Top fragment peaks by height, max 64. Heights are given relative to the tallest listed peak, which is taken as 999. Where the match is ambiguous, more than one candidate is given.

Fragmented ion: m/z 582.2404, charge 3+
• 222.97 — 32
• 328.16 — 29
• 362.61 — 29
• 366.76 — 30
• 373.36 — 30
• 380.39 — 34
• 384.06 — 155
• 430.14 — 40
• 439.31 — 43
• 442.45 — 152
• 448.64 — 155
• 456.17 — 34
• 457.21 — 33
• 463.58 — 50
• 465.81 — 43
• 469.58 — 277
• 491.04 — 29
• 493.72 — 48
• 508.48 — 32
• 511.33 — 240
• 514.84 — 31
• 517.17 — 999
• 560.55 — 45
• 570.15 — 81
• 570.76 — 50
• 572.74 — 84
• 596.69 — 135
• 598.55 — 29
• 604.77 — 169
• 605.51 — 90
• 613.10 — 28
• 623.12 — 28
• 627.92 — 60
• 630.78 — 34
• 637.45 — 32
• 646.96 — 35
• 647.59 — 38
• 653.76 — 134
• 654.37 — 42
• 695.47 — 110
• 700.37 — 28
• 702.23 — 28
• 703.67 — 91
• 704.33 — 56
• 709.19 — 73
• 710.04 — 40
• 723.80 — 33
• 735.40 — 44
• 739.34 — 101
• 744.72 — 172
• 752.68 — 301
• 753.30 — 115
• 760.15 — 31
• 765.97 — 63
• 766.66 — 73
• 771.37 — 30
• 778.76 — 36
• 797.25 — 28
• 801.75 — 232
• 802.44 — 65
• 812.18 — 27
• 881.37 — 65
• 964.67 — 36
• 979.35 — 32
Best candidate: AAS(ph)EDS(ph)EEPVKPPTK
How sure: 0.99
Other contenders: -
Mods: phosphorylation on S3 and phosphorylation on S6
Chemical formula: C67H111N17O33P2
Share of listed intensity explained: 24%
Residues whose order the peaks leave open: S3-E4, S6-E7, P9-K11, P12-K15
Ions assigned:
* 384.06 = y7++
* 439.31 = b4+
* 442.45 = y4+
* 448.64 = y8++
* 596.69 = y10++
* 653.76 = y11++
* 700.37 = b13-H3PO4++
* 753.30 = y13-H3PO4++
* 766.66 = y7+
* 801.75 = y13++
* 881.37 = b8-H3PO4+
* 979.35 = b8+

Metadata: Digestion of the proteins employed trypsin. Data acquired on LTQ Orbitrap. The fragment scans are low resolution (about ±0.5 m/z).